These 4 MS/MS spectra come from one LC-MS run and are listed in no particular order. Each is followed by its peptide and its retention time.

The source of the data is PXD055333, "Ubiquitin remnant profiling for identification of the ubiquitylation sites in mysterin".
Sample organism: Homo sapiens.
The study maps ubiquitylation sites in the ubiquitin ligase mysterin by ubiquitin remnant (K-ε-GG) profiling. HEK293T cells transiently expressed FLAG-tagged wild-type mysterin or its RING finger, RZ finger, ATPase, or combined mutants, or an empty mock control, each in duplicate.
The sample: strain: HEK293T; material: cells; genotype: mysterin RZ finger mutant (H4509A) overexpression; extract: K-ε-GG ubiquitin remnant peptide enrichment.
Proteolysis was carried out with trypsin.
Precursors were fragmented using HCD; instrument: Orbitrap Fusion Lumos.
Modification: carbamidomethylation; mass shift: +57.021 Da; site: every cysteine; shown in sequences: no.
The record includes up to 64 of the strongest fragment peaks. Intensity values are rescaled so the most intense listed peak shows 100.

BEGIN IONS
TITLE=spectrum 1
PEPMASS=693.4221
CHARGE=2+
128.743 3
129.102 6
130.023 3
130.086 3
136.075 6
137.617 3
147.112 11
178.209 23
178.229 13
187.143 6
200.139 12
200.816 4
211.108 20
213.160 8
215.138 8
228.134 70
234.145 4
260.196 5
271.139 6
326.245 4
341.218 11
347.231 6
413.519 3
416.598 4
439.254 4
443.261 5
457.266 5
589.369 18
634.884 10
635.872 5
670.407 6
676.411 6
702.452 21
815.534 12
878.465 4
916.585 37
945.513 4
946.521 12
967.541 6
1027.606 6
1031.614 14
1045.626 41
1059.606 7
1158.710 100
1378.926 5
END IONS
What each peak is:
| m/z | ion |
|---|---|
| 147.112 | y1 +K |
| 260.196 | y2 +L |
| 347.231 | y3 +S |
| 589.369 | y4 +K[GG] |
| 702.452 | y5 +I |
| 815.534 | y6 +I |
| 916.585 | y7 +T |
| 1045.626 | y8 +E |
| 1158.710 | y9 +L |
| 228.134 | b2 +VQ |
| 341.218 | b3 +L |
| 129.102 | y1-18 |
| 130.086 | y1-17 |
| 1027.606 | y8-18 |
| 634.884 | y10-18(2+) |
| 211.108 | b2-17 |
| 200.139 | a2 |
| 187.143 | internal TI-28 |
| 215.138 | internal TI |
| 443.261 | internal IK[GG]S |
| 457.266 | internal LETI |
Best match: VQLETIIK[GG]SLK (99%)
RT (min): 73.6

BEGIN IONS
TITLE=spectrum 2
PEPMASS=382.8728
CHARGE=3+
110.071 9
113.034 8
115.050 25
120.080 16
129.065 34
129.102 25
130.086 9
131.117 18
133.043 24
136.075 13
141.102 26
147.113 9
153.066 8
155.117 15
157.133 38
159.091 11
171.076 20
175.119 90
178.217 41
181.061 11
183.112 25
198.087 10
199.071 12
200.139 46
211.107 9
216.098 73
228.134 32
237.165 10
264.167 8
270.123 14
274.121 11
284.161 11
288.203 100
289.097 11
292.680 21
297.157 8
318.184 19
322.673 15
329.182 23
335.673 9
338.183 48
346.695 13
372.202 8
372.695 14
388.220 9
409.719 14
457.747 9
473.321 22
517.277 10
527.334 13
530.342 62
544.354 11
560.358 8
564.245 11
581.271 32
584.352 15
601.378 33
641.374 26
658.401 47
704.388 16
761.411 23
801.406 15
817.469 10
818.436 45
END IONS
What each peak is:
| m/z | ion |
|---|---|
| 175.119 | y1 +R |
| 288.203 | y2 +I |
| 530.342 | y3 +K[GG] |
| 658.401 | y4 +Q |
| 818.436 | y5 +C |
| 409.719 | y5(2+) |
| 216.098 | b2 +TN |
| 329.182 | b3 +L |
| 641.374 | y4-17 |
| 801.406 | y5-17 |
| 457.747 | y6-17(2+) |
| 198.087 | b2-18 |
| 199.071 | b2-17 |
| 133.043 | immonium C(cam) |
Best match: TNLCQK[GG]IR (99%)
RT (min): 38.9

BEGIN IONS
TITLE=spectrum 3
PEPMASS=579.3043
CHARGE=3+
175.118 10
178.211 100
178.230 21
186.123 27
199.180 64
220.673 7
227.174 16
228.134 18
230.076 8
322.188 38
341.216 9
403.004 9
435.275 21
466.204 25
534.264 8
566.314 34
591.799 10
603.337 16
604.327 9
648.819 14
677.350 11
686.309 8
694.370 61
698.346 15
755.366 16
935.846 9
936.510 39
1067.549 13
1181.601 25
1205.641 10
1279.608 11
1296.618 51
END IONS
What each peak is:
| m/z | ion |
|---|---|
| 175.118 | y1 +R |
| 322.188 | y2 +F |
| 435.275 | y3 +I |
| 566.314 | y4 +M |
| 694.370 | y5 +Q |
| 936.510 | y6 +K[GG] |
| 1067.549 | y7 +M |
| 1181.601 | y8 +N |
| 1296.618 | y9 +D |
| 648.819 | y9(2+) |
| 698.346 | y10(2+) +V |
| 755.366 | y11(2+) +N |
| 227.174 | b2 +IL |
| 341.216 | b3 +N |
| 677.350 | y5-17 |
| 1279.608 | y9-17 |
| 199.180 | a2 |
| 228.134 | internal LN |
| 230.076 | internal DN |
Best match: ILNVDNMK[GG]QMIFR (99%)
RT (min): 82.1

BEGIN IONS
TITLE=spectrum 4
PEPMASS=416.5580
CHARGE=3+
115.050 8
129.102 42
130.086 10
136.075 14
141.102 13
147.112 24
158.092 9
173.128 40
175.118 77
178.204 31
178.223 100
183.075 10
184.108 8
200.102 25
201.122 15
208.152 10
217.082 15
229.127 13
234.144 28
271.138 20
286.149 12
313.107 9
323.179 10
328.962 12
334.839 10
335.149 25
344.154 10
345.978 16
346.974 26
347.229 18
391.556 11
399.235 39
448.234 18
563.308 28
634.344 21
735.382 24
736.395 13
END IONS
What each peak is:
| m/z | ion |
|---|---|
| 147.112 | y1 +K |
| 234.144 | y2 +S |
| 347.229 | y3 +L |
| 563.308 | y5 +SE |
| 634.344 | y6 +A |
| 735.382 | y7 +T |
| 200.102 | b2 +AQ |
| 271.138 | b3 +A |
| 129.102 | y1-18 |
| 130.086 | y1-17 |
| 183.075 | b2-17 |
Best match: AQAK[GG]TASELSK (99%)
RT (min): 31.9